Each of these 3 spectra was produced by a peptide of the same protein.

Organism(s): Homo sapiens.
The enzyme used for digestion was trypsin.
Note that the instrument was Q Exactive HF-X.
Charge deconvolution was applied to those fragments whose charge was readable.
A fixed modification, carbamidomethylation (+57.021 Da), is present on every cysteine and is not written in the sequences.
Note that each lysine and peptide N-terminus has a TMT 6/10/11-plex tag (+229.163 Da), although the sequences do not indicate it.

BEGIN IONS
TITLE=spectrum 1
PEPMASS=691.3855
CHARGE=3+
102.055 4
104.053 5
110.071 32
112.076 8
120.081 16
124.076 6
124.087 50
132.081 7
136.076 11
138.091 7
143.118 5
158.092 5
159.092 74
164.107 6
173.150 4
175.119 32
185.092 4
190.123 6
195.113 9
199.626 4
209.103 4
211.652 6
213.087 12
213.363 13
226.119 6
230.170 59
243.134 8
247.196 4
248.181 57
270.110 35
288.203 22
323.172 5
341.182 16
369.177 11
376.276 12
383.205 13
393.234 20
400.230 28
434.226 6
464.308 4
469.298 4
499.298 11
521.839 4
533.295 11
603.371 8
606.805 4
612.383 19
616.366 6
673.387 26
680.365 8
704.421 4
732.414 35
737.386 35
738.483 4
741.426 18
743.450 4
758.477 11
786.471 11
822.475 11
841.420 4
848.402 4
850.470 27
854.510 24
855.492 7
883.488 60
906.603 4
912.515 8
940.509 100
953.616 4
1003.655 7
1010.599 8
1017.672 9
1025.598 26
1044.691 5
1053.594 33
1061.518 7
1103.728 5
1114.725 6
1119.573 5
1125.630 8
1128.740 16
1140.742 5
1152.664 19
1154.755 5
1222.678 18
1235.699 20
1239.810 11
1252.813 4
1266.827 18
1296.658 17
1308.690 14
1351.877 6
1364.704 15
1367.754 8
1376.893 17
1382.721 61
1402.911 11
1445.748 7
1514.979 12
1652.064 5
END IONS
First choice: GM(+15.99)VFGIPDGVLELVPQR, probability 99%
Annotation:
102.055  Imm-E
104.053  Imm-M
120.081  Imm-F
158.092  y1-NH3
175.119  y1
230.170  intact tag
383.205  y3-NH3
400.230  y3
434.226  b2
469.298  b3-CH4SO
499.298  y4
533.295  b3
612.383  y5
616.366  b4-CH4SO
673.387  b5-CH4SO
680.365  b4
737.386  b5
741.426  y6
786.471  b6-CH4SO
822.475  a6
850.470  b6
854.510  y7
1010.599  y9
1119.573  b9
1125.630  y10
1222.678  y11

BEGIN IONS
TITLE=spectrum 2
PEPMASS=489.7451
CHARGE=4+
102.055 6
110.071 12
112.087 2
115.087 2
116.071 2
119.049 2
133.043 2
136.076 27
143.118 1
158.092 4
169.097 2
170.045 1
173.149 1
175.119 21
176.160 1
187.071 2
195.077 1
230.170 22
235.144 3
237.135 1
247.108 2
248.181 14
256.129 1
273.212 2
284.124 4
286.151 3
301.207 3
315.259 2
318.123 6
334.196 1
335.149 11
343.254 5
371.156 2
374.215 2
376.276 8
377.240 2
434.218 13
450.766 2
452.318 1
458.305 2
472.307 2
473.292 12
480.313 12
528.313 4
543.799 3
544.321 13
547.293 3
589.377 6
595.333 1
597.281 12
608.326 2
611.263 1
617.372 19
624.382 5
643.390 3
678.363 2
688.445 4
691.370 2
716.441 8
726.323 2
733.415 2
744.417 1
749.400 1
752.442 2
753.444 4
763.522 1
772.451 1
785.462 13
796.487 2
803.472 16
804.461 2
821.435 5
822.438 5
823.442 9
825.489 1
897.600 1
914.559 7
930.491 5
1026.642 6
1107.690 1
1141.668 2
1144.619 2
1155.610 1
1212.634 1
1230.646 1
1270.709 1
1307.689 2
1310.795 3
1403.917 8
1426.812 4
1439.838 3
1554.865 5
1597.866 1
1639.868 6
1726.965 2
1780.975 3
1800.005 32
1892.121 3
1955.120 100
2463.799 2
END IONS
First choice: LHHVSPADSGEYVCR, probability 99%
Annotation:
102.055  Imm-E
110.071  Imm-H
112.087  Imm-R-NH3
133.043  Imm-C(cam)
136.076  Imm-Y
158.092  y1-NH3
175.119  y1
230.170  intact tag
256.129  int SPA
284.124  int PAD
315.259  a1
318.123  y2-NH3
335.149  y2
343.254  b1
371.156  int SPAD
434.218  y3
450.766  b6^2
452.318  a2
480.313  b2
543.799  b8^2
589.377  a3
597.281  y4
617.372  b3
688.445  a4
716.441  b4
726.323  y5
785.462  b5-H2O
803.472  b5
1155.610  b9-H2O
1212.634  b10-H2O
1230.646  b10

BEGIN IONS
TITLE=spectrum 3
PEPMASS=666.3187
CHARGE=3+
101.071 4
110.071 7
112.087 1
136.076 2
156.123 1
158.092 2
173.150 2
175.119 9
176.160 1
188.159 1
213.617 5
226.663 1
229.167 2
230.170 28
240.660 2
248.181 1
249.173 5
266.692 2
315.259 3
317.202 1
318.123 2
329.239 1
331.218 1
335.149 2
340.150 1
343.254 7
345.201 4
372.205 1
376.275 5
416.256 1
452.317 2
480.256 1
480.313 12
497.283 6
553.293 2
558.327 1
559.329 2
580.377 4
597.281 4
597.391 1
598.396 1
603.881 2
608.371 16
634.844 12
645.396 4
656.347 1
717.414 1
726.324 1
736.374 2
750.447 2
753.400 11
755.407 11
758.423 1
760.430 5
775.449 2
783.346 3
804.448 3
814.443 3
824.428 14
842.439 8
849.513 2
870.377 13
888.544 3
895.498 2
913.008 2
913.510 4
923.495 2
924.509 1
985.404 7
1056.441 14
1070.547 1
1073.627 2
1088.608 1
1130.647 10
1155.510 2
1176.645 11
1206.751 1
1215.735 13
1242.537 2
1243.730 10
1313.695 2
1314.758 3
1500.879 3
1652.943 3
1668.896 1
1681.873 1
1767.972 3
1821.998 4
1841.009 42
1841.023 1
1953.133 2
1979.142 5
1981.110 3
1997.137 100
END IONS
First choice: LHQM(+15.99)SVADSGEYVCR, probability 99%
Annotation:
101.071  Imm-Q
110.071  Imm-H
112.087  Imm-R-NH3
136.076  Imm-Y
158.092  y1-NH3
175.119  y1
230.170  intact tag
240.660  b2^2
315.259  a1
318.123  y2-NH3
335.149  y2
343.254  b1
452.317  a2
480.313  b2
580.377  a3
597.281  y4
608.371  b3
726.324  y5
755.407  b4
783.346  y6
814.443  a5
824.428  b5-H2O
842.439  b5
870.377  y7
923.495  b6-H2O
985.404  y8
1056.441  y9
1155.510  y10
1242.537  y11

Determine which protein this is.
Basement membrane-specific heparan sulfate proteoglycan core protein (HSPG2, P98160).